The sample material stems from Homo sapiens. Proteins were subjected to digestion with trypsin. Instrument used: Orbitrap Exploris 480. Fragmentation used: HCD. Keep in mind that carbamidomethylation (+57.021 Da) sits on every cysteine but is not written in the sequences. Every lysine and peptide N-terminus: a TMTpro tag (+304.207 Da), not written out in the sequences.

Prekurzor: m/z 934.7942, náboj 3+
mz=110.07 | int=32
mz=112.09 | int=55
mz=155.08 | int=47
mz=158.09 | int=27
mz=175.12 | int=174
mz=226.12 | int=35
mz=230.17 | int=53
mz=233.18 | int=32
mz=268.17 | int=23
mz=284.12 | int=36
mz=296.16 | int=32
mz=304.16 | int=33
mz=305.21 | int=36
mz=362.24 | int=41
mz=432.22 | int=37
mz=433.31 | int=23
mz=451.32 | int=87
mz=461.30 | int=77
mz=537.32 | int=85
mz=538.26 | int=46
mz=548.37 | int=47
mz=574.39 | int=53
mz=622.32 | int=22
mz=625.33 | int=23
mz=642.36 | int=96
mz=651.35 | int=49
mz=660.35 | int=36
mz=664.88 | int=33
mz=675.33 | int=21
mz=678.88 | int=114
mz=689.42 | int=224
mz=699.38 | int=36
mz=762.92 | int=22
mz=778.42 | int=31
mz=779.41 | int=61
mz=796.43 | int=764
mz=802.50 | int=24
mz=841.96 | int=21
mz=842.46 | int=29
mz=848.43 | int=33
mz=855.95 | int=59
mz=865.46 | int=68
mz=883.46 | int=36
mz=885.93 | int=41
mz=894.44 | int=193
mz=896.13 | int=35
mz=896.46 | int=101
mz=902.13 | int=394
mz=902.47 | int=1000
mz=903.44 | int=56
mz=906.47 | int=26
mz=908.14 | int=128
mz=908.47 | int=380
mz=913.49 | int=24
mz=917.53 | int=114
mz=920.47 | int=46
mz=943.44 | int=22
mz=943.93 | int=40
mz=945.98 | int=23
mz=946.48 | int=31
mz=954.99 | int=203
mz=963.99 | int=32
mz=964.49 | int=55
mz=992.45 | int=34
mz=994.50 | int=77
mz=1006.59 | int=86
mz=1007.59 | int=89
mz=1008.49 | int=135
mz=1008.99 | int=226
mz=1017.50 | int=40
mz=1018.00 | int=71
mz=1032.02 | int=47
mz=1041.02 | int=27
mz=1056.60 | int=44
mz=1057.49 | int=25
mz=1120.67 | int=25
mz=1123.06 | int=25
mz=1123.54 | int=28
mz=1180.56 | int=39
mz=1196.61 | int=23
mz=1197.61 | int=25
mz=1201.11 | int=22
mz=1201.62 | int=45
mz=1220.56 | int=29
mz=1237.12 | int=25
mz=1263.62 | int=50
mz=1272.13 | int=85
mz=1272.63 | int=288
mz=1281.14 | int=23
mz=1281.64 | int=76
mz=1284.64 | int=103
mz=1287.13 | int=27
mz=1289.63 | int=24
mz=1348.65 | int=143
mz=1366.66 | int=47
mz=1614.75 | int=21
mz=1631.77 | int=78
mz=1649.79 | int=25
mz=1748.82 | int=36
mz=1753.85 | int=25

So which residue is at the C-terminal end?
Arginine, R.

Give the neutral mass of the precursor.
By the relation M = (m/z − 1.00728) × 3, M is 2801.361 Da.

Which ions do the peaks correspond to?
imm. R-NH3 = 112.09, int. PG = 155.08, y1-NH3 = 158.09, y1 = 175.12, int. PAG = 226.12, int. GPL = 268.17, int. PGE = 284.12, y2 = 304.16, tag ion = 305.21, b1 = 362.24, y3 = 432.22, a2 = 433.31, b2 = 461.30, b7 2+ = 537.32, b3 = 574.39, int. PGPLQE = 622.32, y5-NH3 = 625.33, y5 = 642.36, b10 2+ = 678.88, b4 = 689.42, y6 = 699.38, b12 2+ = 762.92, y7-H2O = 778.42, y7-NH3 = 779.41, y7 = 796.43, b5 = 802.50, b14 2+ = 855.95, y8-H3PO4 = 865.46, y17-H3PO4 2+ = 894.44, prec-H3PO4 3+ = 902.13, prec-H3PO4 3+ iso1 = 902.47, b6 = 917.53, b15 2+ = 920.47, b16-H3PO4 2+ = 954.99, y9-H3PO4 = 994.50, y19-H3PO4 2+ = 1008.49, y19-H3PO4 2+ iso1 = 1008.99, b18-H3PO4 2+ = 1032.02, b7-NH3 = 1056.60, y10-H3PO4 = 1123.54, y11-H3PO4 = 1180.56, y13-H3PO4 = 1348.65, y16-H3PO4 = 1631.77

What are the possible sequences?
GVLDLDRPGEPAGEES[Phospho]PGPLQER - high

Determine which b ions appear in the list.
b1, b2, b3, b4, b5, b6, b7, b10, b12, b14 and b15.

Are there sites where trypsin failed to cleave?
Missed cleavages: none.

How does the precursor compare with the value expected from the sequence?
Using the theoretical m/z of 934.7925, one obtains an error of +1.8 ppm.

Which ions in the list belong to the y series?
y1, y2, y3, y5, y6 and y7.